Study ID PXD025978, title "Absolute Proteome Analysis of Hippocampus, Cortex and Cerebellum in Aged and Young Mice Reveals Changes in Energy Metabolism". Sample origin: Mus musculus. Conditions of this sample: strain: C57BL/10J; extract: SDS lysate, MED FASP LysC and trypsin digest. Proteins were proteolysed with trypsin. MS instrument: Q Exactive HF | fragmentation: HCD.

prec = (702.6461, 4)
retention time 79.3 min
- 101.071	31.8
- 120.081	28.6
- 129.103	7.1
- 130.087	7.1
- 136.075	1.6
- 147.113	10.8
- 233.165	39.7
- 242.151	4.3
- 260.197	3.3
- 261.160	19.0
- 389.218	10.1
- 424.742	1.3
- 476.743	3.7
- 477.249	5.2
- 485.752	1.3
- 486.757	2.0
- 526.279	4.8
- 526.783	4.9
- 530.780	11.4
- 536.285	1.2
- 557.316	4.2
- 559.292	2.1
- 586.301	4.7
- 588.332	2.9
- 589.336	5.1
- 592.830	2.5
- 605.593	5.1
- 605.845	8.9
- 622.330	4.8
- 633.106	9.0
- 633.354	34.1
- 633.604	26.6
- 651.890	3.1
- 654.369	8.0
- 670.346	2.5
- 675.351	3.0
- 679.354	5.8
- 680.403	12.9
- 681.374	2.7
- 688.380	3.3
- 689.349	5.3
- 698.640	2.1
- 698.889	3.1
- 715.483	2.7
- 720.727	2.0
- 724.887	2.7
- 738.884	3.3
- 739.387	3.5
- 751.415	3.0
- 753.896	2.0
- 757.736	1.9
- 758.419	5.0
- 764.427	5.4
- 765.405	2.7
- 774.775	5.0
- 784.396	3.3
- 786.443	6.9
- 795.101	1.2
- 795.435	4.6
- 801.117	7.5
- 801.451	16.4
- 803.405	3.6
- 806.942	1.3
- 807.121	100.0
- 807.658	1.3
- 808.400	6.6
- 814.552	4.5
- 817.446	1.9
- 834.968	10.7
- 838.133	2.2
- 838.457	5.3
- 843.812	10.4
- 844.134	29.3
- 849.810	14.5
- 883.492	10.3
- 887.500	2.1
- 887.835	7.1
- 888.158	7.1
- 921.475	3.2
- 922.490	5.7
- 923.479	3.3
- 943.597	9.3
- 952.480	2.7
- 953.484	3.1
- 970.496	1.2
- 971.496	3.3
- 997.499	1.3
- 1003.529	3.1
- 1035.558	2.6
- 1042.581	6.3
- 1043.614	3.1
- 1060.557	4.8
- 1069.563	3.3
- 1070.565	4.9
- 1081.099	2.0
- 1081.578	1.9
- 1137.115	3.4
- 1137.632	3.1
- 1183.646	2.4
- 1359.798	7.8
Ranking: {"FLQPGSQRKPPPDGPYVEVVRTVLK": "high, 99%"}
Elemental formula: C129H207N35O35; Monoisotopic mass: 2806.5494 Da; Precursor mass error: +2.1 ppm; Share of listed intensity explained: 54%; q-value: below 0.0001; Source protein: Glutathione S-transferase A4 (Gsta4, P24472); Organism: Mus musculus; Measured neutral mass: 2806.555 Da; Residues the ladder does not order: G5-K9, P12-D13, P15-V17, V20-V23
Assigned peaks: 807.121 -> y22³⁺, 233.165 -> a2, 101.071 -> immonium Q, 120.081 -> immonium F, 261.160 -> b2, 849.810 -> y23³⁺, 680.403 -> y12²⁺, 147.113 -> y1, 834.968 -> y15²⁺, 883.492 -> y16²⁺, 389.218 -> b3, 943.597 -> y8, 605.845 -> y22⁴⁺+i, 654.369 -> internal PGSQRK, 1359.798 -> y12, 129.103 -> y1-H2O, 130.087 -> y1-NH3, 786.443 -> y14²⁺, 1042.581 -> b9, 589.336 -> y16³⁺, 605.593 -> y22⁴⁺, 774.775 -> y21³⁺, 622.330 -> b17³⁺, 814.552 -> y7, 242.151 -> internal LQ, 260.197 -> y2, 651.890 -> y11²⁺, 724.887 -> b13²⁺, 715.483 -> y6, 887.500 -> y24³⁺, 1081.099 -> y19-NH3²⁺, 136.075 -> immonium Y, 997.499 -> b18²⁺
Likely also present: NSDRTPLVSVLLEGPPHSGK (3+, m/z 701.71): 679.354 -> y7, 784.396 -> b7, 808.400 -> y8, 921.475 -> y9, 970.496 -> b9, 1069.563 -> b10